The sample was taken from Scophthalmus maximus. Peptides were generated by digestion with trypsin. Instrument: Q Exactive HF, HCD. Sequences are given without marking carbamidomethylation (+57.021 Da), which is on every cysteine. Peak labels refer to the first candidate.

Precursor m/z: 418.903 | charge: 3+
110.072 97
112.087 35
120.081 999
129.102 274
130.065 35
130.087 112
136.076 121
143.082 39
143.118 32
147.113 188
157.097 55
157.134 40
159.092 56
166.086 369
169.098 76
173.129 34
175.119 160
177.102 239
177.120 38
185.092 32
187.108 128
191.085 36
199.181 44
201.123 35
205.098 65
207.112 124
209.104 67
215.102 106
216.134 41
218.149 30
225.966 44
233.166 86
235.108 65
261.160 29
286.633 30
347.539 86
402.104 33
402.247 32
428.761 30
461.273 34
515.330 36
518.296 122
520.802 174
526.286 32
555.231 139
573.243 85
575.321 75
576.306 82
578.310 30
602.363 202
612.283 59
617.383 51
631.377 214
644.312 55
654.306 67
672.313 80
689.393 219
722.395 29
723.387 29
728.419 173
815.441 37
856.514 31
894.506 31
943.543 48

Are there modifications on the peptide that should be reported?
Modifications to report: none.

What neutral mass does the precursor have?
The neutral mass is 1253.687 Da, from (m/z − 1.00728) × 3.

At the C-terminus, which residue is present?
Lysine [K].

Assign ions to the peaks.
* 129.102 = y(1)-H2O
* 130.087 = y(1)-NH3
* 147.113 = y(1)
* 187.108 = a(2)
* 215.102 = b(2)
* 347.539 = y(9) 3+
* 428.761 = y(7) 2+
* 520.802 = y(9) 2+
* 578.310 = y(10) 2+
* 728.419 = y(6)
* 856.514 = y(7)
* 943.543 = y(8)

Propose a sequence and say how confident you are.
VDPSKPEELLK
How sure: firm
Close rivals: n/a